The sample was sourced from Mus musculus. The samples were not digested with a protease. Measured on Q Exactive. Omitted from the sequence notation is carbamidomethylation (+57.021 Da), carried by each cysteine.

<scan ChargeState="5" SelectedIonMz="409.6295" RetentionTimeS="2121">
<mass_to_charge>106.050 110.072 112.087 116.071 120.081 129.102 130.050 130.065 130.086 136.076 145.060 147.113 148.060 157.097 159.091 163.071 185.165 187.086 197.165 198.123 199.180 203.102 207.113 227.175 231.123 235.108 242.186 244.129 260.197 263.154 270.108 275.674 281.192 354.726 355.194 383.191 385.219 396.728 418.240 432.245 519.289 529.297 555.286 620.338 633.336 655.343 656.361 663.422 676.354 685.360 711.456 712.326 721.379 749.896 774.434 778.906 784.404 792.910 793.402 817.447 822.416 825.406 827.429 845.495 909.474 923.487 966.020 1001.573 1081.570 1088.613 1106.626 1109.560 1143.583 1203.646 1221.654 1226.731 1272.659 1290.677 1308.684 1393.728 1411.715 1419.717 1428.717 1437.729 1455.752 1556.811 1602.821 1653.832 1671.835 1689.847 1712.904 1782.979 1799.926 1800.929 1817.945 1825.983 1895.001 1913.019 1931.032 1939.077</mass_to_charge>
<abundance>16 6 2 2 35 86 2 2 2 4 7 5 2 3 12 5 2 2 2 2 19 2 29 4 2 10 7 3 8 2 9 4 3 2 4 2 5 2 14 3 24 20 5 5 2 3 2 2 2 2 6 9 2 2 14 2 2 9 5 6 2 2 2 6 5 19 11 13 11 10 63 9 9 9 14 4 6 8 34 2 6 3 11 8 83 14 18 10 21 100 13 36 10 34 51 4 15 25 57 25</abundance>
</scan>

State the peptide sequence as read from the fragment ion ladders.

The neutral mass calculated from the precursor m/z 409.6295 and charge 5+ is 2043.111 Da.

y ions, from the C-terminus, starting at water plus a proton (19.018):
y1 106.050: +87.032 = S
y2 163.071: +57.021 = G
y4 418.240: +255.169 = a gap (could be R + V, in either order)
y5 519.289: +101.049 = T
y6 620.338: +101.049 = T
y7 721.379: +101.041 = T
y? 1106.626: +385.247 = an unassigned stretch
y? 1221.654: +115.028 = D
y? 1308.684: +87.030 = S
y? 1455.752: +147.068 = F
y? 1602.821: +147.069 = F
y? 1689.847: +87.026 = S
y? 1817.945: +128.098 = K
y? 1931.032: +113.087 = L/I
Difference between MH+ and the last y ion: 113.09 = L/I

Here is the b series, read from the N-terminus and starting from a proton (1.007):
b2 227.175: +226.168 = tentatively L/I + L/I
b? 1782.979: +1555.804 = an unassigned stretch
b? 1939.077: +156.098 = a gap (could be R, or G + V, in either order)
MH+ less water exceeds the last b ion by 87.03, corresponding to S

Joining the ladders at b 1782.979 and y 418.240: 156.09 = R
Joining the ladders at b 1782.979 and y 163.071: 99.08 = V

So far the sequence reads LLKSFFSD(385.247 Da)TTTRVGS, with masses in place of the unread parts. Mass does not tell L from I, so L stands for either.

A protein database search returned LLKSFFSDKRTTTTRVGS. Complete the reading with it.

- KRT: calculated 385.244, observed 385.247
Whole peptide: calculated 2043.111 Da, measured 2043.111.

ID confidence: 0.99
Peak annotations: 106.050 is y1 | 163.071 is y2 | 418.240 is y4 | 519.289 is y5 | 620.338 is y6 | 721.379 is y7 | 1106.626 is y10 | 1221.654 is y11 | 1308.684 is y12 | 1455.752 is y13 | 1602.821 is y14 | 1689.847 is y15 | 1817.945 is y16 | 909.474 is y16++ | 1931.032 is y17 | 966.020 is y17++ | 227.175 is b2 | 1782.979 is b15 | 1939.077 is b17 | 145.060 is y2-H2O | 244.129 is y3-H2O | 1088.613 is y10-H2O | 1203.646 is y11-H2O | 1290.677 is y12-H2O | 1437.729 is y13-H2O | 792.910 is y14-H2O++ | 793.402 is y14-NH3++ | 1671.835 is y15-H2O | 1799.926 is y16-H2O | 1800.929 is y16-NH3 | 1913.019 is y17-H2O | 199.180 is a2 | 129.102 is internal VG-CO | 157.097 is internal VG | 203.102 is internal TT | 207.113 is internal SF-CO | 235.108 is internal SF | 242.186 is internal LK | 112.087 is imm. R-NH3 | 120.081 is imm. F